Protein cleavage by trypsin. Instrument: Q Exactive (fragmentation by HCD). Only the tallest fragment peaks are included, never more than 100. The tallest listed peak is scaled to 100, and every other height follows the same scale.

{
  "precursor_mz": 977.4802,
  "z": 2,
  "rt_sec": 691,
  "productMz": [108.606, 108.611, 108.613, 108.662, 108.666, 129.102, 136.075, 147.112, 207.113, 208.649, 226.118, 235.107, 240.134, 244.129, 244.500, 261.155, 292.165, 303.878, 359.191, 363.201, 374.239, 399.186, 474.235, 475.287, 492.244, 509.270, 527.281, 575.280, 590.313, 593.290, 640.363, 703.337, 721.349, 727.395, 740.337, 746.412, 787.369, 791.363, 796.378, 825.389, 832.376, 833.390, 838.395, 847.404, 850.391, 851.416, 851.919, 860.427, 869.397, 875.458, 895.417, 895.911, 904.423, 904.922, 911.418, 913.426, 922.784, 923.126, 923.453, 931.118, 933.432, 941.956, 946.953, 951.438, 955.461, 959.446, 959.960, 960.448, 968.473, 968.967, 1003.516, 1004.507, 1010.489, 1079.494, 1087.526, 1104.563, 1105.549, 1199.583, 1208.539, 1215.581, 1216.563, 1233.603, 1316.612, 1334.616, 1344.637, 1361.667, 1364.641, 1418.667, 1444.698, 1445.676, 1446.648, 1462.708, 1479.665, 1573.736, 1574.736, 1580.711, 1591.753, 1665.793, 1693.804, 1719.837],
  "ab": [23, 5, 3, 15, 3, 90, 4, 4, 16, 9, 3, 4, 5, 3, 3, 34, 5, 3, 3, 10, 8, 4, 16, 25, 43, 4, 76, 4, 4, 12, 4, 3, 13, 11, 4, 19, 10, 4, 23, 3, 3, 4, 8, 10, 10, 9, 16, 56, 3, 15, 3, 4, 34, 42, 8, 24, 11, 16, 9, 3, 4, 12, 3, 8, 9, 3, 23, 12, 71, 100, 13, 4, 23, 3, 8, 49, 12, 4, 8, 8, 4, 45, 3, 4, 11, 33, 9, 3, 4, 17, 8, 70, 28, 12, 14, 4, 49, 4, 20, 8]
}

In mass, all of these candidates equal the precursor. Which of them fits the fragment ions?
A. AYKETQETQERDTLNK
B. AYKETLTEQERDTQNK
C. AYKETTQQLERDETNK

Answer A: AYKETQETQERDTLNK. For the b and y ions, the match counts are 33 for A, 16 for B and 17 for C.

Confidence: 99%
Identified fragments: {"precursor-NH3 2+": 968.967, "y1-H2O": 129.102, "precursor-H2O 2+": 968.473, "y12": 1462.708, "y14 2+": 860.427, "y13": 1591.753, "y9": 1104.563, "y10": 1233.603, "b4": 492.244, "b15 2+ iso1": 904.922, "y2": 261.155, "b15 2+": 904.423, "y11": 1361.667, "b12": 1479.665, "y4": 475.287, "y13 2+": 796.378, "b14": 1693.804, "y6": 746.412, "y12-NH3": 1445.676, "b4-H2O": 474.235, "y14-NH3 2+": 851.919, "a2": 207.113, "y7": 875.458, "y13-NH3": 1574.736, "y8": 1003.516, "b6": 721.349, "y15 2+": 941.956, "y13-H2O": 1573.736, "b5": 593.290, "y11-NH3": 1344.637, "b3": 363.201, "y13-H2O 2+": 787.369, "b7": 850.391, "b14 2+": 847.404, "y14-H2O 2+": 851.416, "b11": 1364.641, "y3": 374.239, "b10": 1208.539, "b8": 951.438, "y14": 1719.837, "y9-NH3": 1087.526, "b14-H2O 2+": 838.395, "YK internal": 292.165, "b5-H2O": 575.280, "b15-NH3 2+": 895.911, "b13": 1580.711, "y12-H2O": 1444.698, "imm. Y": 136.075, "a14": 1665.793, "b12 2+": 740.337, "y1": 147.112, "b8-H2O": 933.432, "b2": 235.107, "y5": 590.313, "KET internal": 359.191, "b9": 1079.494, "b6-H2O": 703.337, "b7-H2O": 832.376, "y2-NH3": 244.129, "b15-H2O 2+": 895.417}